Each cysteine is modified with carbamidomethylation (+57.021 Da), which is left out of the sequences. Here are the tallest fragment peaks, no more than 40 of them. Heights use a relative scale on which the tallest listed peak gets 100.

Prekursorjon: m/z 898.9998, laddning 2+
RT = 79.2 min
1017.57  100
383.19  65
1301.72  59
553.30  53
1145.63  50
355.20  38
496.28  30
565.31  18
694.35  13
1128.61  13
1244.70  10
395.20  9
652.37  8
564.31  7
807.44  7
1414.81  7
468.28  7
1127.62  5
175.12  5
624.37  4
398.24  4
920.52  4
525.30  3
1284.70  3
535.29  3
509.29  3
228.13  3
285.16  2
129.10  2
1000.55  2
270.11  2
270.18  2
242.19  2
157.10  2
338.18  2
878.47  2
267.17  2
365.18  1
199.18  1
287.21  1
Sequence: (-17.03)-QSALLGVQPLLEGLGYR
Certainty: 0.99
Could also be: none
Modified residues: cyclisation to pyroglutamate on the N-terminus; Elemental formula: C82H133N21O24; Calculated monoisotopic mass: 1795.9832 Da; Precursor mass error: +1.0 ppm; Taxon: Synechocystis sp.; Measured neutral mass: 1795.985 Da
Identified fragments:
129.10,internal GV-CO
157.10,internal GV
175.12,y1
228.13,internal VQ
270.11,b3
270.18,internal LGV
285.16,internal GVQ
338.18,y2
355.20,a4
365.18,b4-H2O
383.19,b4
395.20,y3
398.24,internal LGVQ
468.28,a5
496.28,b5
509.29,y9++
525.30,a6
535.29,b6-H2O
553.30,b6
564.31,y10-H2O++
565.31,y5
624.37,a7
652.37,b7
694.35,y6
807.44,y7
920.52,y8
1000.55,y9-NH3
1017.57,y9
1127.62,y10-H2O
1128.61,y10-NH3
1145.63,y10
1244.70,y11
1284.70,y12-NH3
1301.72,y12
1414.81,y13

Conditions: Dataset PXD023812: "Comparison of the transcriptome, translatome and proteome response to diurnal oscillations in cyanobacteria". The sample is from Synechocystis sp. PCC 6803 substr. GT-I. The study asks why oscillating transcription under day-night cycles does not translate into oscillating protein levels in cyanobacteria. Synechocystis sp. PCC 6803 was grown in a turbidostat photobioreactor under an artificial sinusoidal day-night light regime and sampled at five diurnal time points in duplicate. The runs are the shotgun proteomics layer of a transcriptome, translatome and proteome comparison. The sample: strain: PCC 6803 substrain GT-I; material: cells; medium: BG-11; setting: turbidostat photobioreactor, artificial day-night light regime, 7% CO2. Protease: trypsin. How were the spectra acquired? On Q Exactive HF, using HCD.